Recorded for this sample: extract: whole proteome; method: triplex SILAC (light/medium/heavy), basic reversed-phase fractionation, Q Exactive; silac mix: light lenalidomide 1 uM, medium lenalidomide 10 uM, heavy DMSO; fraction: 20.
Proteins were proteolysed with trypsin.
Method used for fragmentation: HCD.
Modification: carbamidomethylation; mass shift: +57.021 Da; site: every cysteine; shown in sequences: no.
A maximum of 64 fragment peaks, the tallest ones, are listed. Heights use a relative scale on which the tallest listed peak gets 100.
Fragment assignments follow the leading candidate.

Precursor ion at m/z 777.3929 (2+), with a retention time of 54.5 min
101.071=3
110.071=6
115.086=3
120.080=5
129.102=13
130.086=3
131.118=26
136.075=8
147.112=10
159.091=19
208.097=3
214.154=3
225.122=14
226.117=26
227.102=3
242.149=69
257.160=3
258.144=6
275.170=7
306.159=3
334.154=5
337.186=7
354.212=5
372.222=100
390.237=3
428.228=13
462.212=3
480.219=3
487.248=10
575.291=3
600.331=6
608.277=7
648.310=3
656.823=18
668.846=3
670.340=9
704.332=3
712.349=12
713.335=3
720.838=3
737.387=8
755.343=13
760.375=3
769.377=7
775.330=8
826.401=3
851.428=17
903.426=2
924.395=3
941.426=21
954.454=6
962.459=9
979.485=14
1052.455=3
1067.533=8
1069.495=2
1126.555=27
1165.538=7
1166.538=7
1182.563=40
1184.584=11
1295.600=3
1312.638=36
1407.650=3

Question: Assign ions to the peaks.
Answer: y_1+ = 147.112 | y_2+ = 275.170 | y_3+ = 372.222 | y_4+ = 487.248 | y_5+ = 600.331 | y_6+ = 737.387 | y_7+ = 851.428 | y_8+ = 979.485 | y_9+ = 1126.555 | y_10+ = 1312.638 | y_10++ = 656.823 | b_2+ = 242.149 | b_3+ = 428.228 | b_4+ = 575.291 | b_7+ = 954.454 | b_8+ = 1067.533 | b_9+ = 1182.563 | b_11++ = 704.332 | y_1-H2O+ = 129.102 | y_1-NH3+ = 130.086 | y_2-H2O+ = 257.160 | y_2-NH3+ = 258.144 | y_3-H2O+ = 354.212 | y_8-NH3+ = 962.459 | y_10-NH3+ = 1295.600 | y_10-NH3++ = 648.310 | b_2-NH3+ = 225.122 | b_9-NH3+ = 1165.538 | a_2+ = 214.154 | internal PQ = 226.117 | internal WF-CO = 306.159 | internal WF = 334.154 | internal QWF = 462.212 | internal NHLD = 480.219 | imm(Q) = 101.071 | imm(H) = 110.071 | imm(F) = 120.080 | imm(W) = 159.091 | b_9-NH3+ M+1 = 1166.538

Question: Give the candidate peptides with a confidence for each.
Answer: LQWFQNHLDPQK (99%)

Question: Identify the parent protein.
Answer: Translation machinery-associated protein 16 (TMA16, Q96EY4), residues 55 to 66.

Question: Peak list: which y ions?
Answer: y1, y2, y3, y4, y5, y6, y7, y8, y9 and y10.

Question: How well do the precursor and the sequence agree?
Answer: The computed m/z is 777.3966; the error is therefore -4.8 ppm.

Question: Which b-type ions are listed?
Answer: b2, b3, b4, b7, b8, b9 and b11.